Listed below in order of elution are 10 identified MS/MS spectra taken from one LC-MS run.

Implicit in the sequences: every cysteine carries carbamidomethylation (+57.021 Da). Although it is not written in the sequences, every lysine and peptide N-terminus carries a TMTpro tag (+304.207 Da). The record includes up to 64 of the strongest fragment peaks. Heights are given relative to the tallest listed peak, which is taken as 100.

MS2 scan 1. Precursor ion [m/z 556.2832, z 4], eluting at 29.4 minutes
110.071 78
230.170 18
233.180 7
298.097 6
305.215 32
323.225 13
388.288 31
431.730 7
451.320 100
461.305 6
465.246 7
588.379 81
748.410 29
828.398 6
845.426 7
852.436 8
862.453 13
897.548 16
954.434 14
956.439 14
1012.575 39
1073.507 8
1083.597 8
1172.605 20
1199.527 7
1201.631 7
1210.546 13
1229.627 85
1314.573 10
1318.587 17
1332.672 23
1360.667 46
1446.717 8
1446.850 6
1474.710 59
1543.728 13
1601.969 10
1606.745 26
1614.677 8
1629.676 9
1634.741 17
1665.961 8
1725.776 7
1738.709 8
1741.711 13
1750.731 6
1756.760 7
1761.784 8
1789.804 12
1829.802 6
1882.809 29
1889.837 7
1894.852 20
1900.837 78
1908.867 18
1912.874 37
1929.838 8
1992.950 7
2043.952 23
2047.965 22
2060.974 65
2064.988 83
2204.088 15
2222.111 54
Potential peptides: {"CKDCGMNCHK": 0.99}
Modified residues: only the fixed ones; Formula: C72[13C]21H155N21[15N]6O26S4; Monoisotopic mass: 2221.1046 Da; Protein: RAS guanyl-releasing protein 1 (Rasgrp1, Q9R1K8)
Fragment annotation: 451.32 is y1, 1229.63 is b5, 588.38 is y2, 110.07 is imm H, 1474.71 is b7, 2222.11 is precursor, 1360.67 is b6, 1012.58 is b3, 305.22 is tag ion, 748.41 is y3, 1606.75 is a8, 1332.67 is a6, 1172.61 is b4, 1634.74 is b8, 897.55 is b2, 1210.55 is y7, 862.45 is y4, 1446.72 is a7, 845.43 is y4-NH3, 1201.63 is a5, 431.73 is y4^2, 465.25 is b1, 298.10 is int. CH

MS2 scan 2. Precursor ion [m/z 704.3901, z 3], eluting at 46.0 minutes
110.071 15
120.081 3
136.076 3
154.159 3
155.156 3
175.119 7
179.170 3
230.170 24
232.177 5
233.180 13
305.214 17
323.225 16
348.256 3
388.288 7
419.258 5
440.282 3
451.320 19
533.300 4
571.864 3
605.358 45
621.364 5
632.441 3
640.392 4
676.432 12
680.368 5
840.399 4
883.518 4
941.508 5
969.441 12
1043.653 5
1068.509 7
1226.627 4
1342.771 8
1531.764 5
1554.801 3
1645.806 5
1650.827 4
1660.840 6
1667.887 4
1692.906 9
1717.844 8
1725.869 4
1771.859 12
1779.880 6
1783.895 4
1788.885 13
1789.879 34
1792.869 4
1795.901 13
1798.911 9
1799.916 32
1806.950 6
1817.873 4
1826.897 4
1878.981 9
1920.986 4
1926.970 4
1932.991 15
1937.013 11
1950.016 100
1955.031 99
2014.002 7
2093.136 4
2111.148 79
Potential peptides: {"NGGFCEVCKK": 0.90}
Modified residues: only the fixed ones; Formula: C73[13C]21H154N18[15N]6O25S2; Monoisotopic mass: 2110.1485 Da; Protein: Prosaposin (Psap, P10960)
Fragment annotation: 2111.15 is precursor, 451.32 is y1, 305.21 is tag ion, 969.44 is b6, 1692.91 is y9, 1068.51 is b7, 1660.84 is b9, 680.37 is b4, 419.26 is b1, 1043.65 is y3, 840.40 is b5, 533.30 is b3, 571.86 is y4^2, 120.08 is imm F

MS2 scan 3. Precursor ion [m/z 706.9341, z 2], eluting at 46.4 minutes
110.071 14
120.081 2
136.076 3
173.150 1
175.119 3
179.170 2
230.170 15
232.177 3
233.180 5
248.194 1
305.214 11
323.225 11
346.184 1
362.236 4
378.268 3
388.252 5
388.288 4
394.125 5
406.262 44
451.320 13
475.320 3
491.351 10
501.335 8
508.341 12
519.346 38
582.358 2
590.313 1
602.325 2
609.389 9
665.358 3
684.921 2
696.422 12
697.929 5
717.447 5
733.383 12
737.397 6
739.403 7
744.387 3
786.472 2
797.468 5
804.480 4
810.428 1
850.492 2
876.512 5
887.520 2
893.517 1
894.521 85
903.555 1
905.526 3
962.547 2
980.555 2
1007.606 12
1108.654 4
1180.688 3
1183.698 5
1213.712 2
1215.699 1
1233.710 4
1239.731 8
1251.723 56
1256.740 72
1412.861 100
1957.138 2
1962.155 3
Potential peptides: {"TIPTSTGK": 0.99}
Modified residues: only the fixed ones; Formula: C50[13C]14H111N11[15N]4O19; Monoisotopic mass: 1411.8532 Da
Fragment annotation: 1412.86 is precursor, 894.52 is y6, 406.26 is b1, 519.35 is b2, 451.32 is y1, 508.34 is y2, 1007.61 is y7, 696.42 is y4, 305.21 is tag ion, 491.35 is a2, 609.39 is y3, 501.34 is b2-H2O, 876.51 is y6-H2O, 797.47 is y5, 697.93 is precursor-H2O^2, 717.45 is b4, 804.48 is b5, 905.53 is b6, 378.27 is a1, 962.55 is b7, 887.52 is b6-H2O, 786.47 is b5-H2O

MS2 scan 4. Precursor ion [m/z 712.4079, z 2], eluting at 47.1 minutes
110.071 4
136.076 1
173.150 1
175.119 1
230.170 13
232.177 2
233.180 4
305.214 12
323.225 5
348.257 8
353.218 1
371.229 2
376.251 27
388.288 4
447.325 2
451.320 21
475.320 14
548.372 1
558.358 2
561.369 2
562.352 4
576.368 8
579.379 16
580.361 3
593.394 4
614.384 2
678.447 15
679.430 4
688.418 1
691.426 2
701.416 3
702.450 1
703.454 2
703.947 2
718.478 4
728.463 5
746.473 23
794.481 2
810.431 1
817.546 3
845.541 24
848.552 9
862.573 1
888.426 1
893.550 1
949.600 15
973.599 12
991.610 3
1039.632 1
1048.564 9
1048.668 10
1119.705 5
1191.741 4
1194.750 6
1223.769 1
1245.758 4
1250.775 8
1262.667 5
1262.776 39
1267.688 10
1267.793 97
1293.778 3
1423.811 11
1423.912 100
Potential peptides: {"APSYSYK": 0.90}
Modified residues: only the fixed ones; Formula: C54[13C]14H104N10[15N]4O18; Monoisotopic mass: 1422.8004 Da; Protein: Guanine nucleotide exchange factor DBS (Mcf2l, Q63406)
Fragment annotation: 376.25 is b1, 451.32 is y1, 305.21 is tag ion, 1423.81 is precursor, 1048.56 is y6, 348.26 is a1, 701.42 is y3, 614.38 is y2, 810.43 is b5, 136.08 is imm Y

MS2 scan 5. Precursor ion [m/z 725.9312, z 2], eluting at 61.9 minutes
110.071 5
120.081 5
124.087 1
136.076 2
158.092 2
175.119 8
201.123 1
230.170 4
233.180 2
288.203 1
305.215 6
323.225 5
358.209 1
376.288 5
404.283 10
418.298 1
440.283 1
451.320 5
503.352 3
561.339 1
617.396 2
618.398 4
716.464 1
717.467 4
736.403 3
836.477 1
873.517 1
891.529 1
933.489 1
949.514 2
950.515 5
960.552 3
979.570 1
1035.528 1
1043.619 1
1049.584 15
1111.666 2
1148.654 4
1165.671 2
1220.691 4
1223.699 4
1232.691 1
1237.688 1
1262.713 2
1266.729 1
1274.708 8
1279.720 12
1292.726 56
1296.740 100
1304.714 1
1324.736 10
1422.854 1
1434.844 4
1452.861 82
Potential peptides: {"VVNVSSSVSLR": 0.90}
Modified residues: only the fixed ones; Formula: C56[13C]7H112N16[15N]2O20; Monoisotopic mass: 1449.8476 Da; Protein: Carbonyl reductase [NADPH] 1 (Cbr1, P47727)
Fragment annotation: 404.28 is b1, 175.12 is y1, 305.22 is tag ion, 376.29 is a1, 503.35 is b2, 617.40 is b3, 158.09 is y1-NH3, 358.21 is y3-NH3, 561.34 is y5, 288.20 is y2, 716.46 is b4

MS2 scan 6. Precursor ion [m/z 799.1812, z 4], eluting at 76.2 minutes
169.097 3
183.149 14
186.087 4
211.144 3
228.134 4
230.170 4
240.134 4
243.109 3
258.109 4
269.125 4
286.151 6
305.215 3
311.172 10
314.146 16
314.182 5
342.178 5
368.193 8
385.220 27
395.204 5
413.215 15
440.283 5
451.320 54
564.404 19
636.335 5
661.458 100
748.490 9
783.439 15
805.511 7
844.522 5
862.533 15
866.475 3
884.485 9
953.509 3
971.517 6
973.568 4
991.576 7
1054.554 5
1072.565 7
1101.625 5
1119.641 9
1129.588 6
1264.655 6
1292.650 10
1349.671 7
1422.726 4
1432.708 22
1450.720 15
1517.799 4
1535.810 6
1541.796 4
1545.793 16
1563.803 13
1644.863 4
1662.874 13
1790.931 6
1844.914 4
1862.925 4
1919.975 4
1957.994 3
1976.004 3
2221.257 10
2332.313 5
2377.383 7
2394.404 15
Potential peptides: {"AGGAGVPAFYTSTGYGTLVQEGGSPIK": 0.90}
Modified residues: only the fixed ones; Formula: C132[13C]14H227N31[15N]4O44; Monoisotopic mass: 3192.6952 Da; Protein: Succinyl-CoA:3-ketoacid coenzyme A transferase 1, mitochondrial (Oxct1, B2GV06)
Fragment annotation: 661.46 is y3, 451.32 is y1, 564.40 is y2, 862.53 is y6, 183.15 is int. PI-CO, 1119.64 is y8, 748.49 is y4, 991.58 is y7, 805.51 is y5, 1072.57 is y18-H2O^2, 1101.63 is y8-H2O, 844.52 is y6-H2O, 258.11 is int. QE, 228.13 is int. VQ, 973.57 is y7-H2O, 186.09 is int. GGA, 1862.93 is b17, 1844.91 is b17-H2O, 1541.80 is b14, 1976.00 is b18, 1957.99 is b18-H2O, 243.11 is int. GGAG, 305.22 is tag ion, 211.14 is int. PI, 169.10 is int. PA

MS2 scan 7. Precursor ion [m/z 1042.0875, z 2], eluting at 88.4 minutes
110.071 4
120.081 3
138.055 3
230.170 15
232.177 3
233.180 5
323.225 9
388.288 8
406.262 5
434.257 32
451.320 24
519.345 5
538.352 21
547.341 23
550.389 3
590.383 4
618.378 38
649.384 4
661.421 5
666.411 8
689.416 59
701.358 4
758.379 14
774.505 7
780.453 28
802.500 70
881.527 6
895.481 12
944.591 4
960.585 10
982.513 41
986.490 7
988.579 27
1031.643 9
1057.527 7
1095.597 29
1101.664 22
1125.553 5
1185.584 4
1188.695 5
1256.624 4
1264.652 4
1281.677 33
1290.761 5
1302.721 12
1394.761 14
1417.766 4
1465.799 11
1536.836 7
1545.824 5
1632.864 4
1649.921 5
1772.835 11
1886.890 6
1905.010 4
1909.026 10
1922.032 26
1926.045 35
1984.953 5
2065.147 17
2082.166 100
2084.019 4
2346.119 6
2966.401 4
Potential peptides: {"ELAALWLSDNQSK": 0.99}
Modified residues: only the fixed ones; Formula: C81[13C]14H153N19[15N]4O28; Monoisotopic mass: 2082.1607 Da
Fragment annotation: 802.50 is b5, 689.42 is b4, 982.51 is y6, 618.38 is b3, 1281.68 is y8, 434.26 is b1, 1095.60 is y7, 780.45 is y4, 988.58 is b6, 451.32 is y1, 547.34 is b2, 1101.66 is b7, 538.35 is y2, 1394.76 is y9, 895.48 is y5, 1465.80 is y10, 960.59 is a6, 666.41 is y3, 1536.84 is y11, 774.51 is a5, 1545.82 is b11, 1649.92 is y12, 1188.70 is b8, 519.35 is a2, 661.42 is a4, 406.26 is a1, 590.38 is a3, 1264.65 is y8-NH3, 1417.77 is b10, 1632.86 is b12, 649.38 is y3-NH3

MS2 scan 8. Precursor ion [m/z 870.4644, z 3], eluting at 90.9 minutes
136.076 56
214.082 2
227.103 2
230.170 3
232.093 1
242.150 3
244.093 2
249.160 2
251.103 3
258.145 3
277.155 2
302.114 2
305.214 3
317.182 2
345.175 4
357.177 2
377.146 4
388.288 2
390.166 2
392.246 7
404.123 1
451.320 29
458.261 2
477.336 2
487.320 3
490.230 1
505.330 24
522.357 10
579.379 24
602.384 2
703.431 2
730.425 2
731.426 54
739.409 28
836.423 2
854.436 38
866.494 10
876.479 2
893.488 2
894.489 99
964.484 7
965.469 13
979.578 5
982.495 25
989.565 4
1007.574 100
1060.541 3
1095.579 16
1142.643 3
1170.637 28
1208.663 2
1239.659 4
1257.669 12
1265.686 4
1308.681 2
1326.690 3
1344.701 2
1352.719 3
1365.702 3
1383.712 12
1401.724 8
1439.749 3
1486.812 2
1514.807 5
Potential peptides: {"SLPEYLYSSGLLQDCGAK": 0.99}
Modified residues: only the fixed ones; Formula: C104[13C]14H187N23[15N]4O36S; Monoisotopic mass: 2608.3704 Da; Protein: Acyl-coenzyme A thioesterase MBLAC2 (Mblac2, D4A249)
Fragment annotation: 1007.57 is b6, 894.49 is b5, 136.08 is imm Y, 731.43 is b4, 854.44 is y5, 451.32 is y1, 739.41 is y4, 1170.64 is b7, 982.50 is y6, 505.33 is b2, 579.38 is y3, 1095.58 is y7, 965.47 is y6-NH3, 1257.67 is b8, 1383.71 is b10-H2O, 522.36 is y2, 866.49 is a5, 1401.72 is b10, 964.48 is y6-H2O, 392.25 is b1, 979.58 is a6, 1514.81 is b11, 1239.66 is b8-H2O, 1265.69 is y9, 345.18 is int. SSGL, 989.57 is b6-H2O, 305.21 is tag ion, 242.15 is int. LQ, 1326.69 is b9-H2O, 1142.64 is a7, 1439.75 is y11, 487.32 is b2-H2O, 258.15 is int. SGL, 1352.72 is y10, 251.10 is int. YS, 244.09 is int. QD, 357.18 is int. LQD, 477.34 is a2, 703.43 is a4, 214.08 is int. SSG-H2O, 602.38 is b3, 249.16 is int. YL-CO, 390.17 is int. PEY, 836.42 is y5-H2O, 876.48 is b5-H2O, 1344.70 is b9, 277.16 is int. YL, 1208.66 is y8, 227.10 is int. PE, 1486.81 is a11, 404.12 is int. QDC, 232.09 is int. SSG

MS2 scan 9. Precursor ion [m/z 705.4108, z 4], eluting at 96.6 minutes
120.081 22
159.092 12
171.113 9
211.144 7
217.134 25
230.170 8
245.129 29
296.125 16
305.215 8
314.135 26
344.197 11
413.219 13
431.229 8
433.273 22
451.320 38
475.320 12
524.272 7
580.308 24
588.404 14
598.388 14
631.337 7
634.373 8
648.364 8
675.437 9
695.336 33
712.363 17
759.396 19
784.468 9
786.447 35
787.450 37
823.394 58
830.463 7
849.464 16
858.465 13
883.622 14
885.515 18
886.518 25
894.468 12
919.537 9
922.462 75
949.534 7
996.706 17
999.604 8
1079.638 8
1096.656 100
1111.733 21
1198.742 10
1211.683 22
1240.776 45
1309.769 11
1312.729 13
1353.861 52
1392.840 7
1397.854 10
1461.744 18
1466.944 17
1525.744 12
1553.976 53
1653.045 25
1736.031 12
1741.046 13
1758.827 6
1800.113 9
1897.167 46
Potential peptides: {"QM[Oxidation]DQVPFVSLIEDLKK": 0.99}
Modified residues: oxidation on M2; Formula: C109[13C]21H215N23[15N]6O36S; Monoisotopic mass: 2817.6132 Da; Protein: Kinectin 1 (Ktn1, A0A8I6A4W2)
Fragment annotation: 922.46 is b5, 823.39 is b4, 1553.98 is y8, 1353.86 is y6, 1897.17 is y11, 1240.78 is y5, 451.32 is y1, 695.34 is b3, 245.13 is int. PF, 217.13 is int. PF-CO, 1653.05 is y9, 580.31 is b2, 433.27 is b1, 120.08 is imm F, 1111.73 is y4, 759.40 is b4-CH4SO, 996.71 is y3, 1466.94 is y7, 883.62 is y2, 858.47 is b5-CH4SO, 894.47 is a5, 344.20 is int. VPF, 1800.11 is y10, 431.23 is int. PFVS, 305.22 is tag ion, 631.34 is b3-CH4SO

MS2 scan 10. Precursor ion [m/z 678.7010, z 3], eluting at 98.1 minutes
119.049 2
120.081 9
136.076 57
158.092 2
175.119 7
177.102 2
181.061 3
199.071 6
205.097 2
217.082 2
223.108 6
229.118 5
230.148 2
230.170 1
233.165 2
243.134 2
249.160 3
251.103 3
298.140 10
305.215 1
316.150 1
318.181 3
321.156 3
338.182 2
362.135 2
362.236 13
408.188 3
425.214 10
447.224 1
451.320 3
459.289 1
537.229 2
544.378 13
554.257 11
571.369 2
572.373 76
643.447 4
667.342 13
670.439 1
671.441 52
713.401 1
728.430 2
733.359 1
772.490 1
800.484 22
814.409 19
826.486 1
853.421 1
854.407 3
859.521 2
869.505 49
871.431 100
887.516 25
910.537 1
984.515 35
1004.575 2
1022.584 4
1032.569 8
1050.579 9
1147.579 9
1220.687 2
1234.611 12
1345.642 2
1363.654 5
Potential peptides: {"GPIVESYIGFIESYR": 0.99}
Modified residues: only the fixed ones; Formula: C89[13C]7H145N19[15N]2O27; Monoisotopic mass: 2033.0794 Da
Fragment annotation: 871.43 is y7, 572.37 is b3, 136.08 is imm Y, 671.44 is b4, 869.51 is b6-H2O, 984.52 is y8, 887.52 is b6, 800.48 is b5, 814.41 is y6, 544.38 is a3, 667.34 is y5, 362.24 is b1, 1234.61 is y10, 554.26 is y4, 425.21 is y3, 298.14 is int. VES-H2O, 120.08 is imm F, 1147.58 is y9, 1050.58 is b7, 1032.57 is b7-H2O, 175.12 is y1, 199.07 is int. ES-H2O, 223.11 is int. SY-CO, 229.12 is int. VE, 1363.65 is y11, 643.45 is a4, 1022.58 is a7, 318.18 is int. IGF, 321.16 is y2-NH3, 251.10 is int. SY, 854.41 is y7-NH3, 408.19 is y3-NH3, 338.18 is y2, 158.09 is y1-NH3, 205.10 is int. GF, 859.52 is a6, 1345.64 is y11-H2O, 177.10 is int. GF-CO, 537.23 is y4-NH3, 1220.69 is b9, 243.13 is int. IE, 217.08 is int. ES, 459.29 is b2, 853.42 is y7-H2O, 772.49 is a5, 305.22 is tag ion, 447.22 is int. GFIE, 316.15 is int. VES

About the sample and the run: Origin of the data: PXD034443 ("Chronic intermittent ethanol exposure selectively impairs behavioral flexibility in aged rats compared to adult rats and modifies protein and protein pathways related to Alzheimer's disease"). The biological material was derived from Rattus norvegicus. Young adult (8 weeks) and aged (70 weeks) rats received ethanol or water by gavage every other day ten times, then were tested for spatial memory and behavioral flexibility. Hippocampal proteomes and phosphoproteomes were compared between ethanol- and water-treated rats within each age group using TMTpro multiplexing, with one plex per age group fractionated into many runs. Recorded for this sample: material: hippocampus; time: young adult (8 weeks old at start); tmt mix: ethanol gavage and water gavage rats; fraction: 10. The digesting enzyme was trypsin. The spectra were recorded on Q Exactive HF.